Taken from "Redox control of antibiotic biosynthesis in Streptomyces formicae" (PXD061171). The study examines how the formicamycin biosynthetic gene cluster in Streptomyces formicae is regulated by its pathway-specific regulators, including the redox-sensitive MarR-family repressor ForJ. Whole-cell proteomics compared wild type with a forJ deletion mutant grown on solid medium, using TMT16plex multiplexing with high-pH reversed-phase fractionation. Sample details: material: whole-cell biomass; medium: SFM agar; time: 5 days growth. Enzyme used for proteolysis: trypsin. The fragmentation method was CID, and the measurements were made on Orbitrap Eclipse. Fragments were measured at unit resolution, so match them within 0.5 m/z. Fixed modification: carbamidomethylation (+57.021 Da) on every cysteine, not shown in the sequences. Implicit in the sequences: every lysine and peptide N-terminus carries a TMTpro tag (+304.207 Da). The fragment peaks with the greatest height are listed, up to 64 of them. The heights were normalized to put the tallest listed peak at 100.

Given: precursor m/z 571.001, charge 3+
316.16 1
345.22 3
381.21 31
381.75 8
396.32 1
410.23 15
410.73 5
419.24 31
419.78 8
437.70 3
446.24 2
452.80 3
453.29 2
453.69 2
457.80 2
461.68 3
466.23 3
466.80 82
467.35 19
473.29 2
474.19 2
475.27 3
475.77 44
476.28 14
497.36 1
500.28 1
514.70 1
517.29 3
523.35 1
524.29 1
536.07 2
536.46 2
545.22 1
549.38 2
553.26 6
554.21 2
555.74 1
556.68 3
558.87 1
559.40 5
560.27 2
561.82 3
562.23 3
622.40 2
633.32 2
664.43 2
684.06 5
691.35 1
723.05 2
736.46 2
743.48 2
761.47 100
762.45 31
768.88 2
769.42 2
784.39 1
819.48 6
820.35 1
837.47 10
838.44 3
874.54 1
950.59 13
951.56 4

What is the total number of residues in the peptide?
13 amino acid residues.

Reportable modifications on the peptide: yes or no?
No, nothing to report.

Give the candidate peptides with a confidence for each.
AFVNTLPFATGIR
Estimated confidence: 99%

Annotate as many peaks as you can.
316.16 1 none
345.22 3 y3
381.21 31 y7++
381.75 8 none
396.32 1 none
410.23 15 none
410.73 5 none
419.24 31 b5++
419.78 8 none
437.70 3 y8++
446.24 2 y4
452.80 3 none
453.29 2 none
453.69 2 none
457.80 2 none
461.68 3 none
466.23 3 none
466.80 82 b6-H2O++
467.35 19 none
473.29 2 none
474.19 2 none
475.27 3 none
475.77 44 b6++
476.28 14 none
497.36 1 none
500.28 1 none
514.70 1 none
517.29 3 y5
523.35 1 none
524.29 1 none
536.07 2 none
536.46 2 none
545.22 1 none
549.38 2 none
553.26 6 none
554.21 2 none
555.74 1 none
556.68 3 none
558.87 1 none
559.40 5 none
560.27 2 none
561.82 3 none
562.23 3 none
622.40 2 none
633.32 2 none
664.43 2 none
684.06 5 b10++
691.35 1 none
723.05 2 none
736.46 2 b4
743.48 2 none
761.47 100 y7
762.45 31 y7 isotope
768.88 2 none
769.42 2 none
784.39 1 none
819.48 6 b5-H2O
820.35 1 b5-H2O isotope
837.47 10 b5
838.44 3 b5 isotope
874.54 1 none
950.59 13 b6
951.56 4 b6 isotope

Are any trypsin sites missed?
It has none.

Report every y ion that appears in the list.
y3, y4, y5, y7 and y8.

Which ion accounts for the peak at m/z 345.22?
The annotation at m/z 345.22 is y3, which stands for the last 3 residues (GIR), charge 1+.

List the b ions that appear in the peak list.
b4, b5, b6 and b10.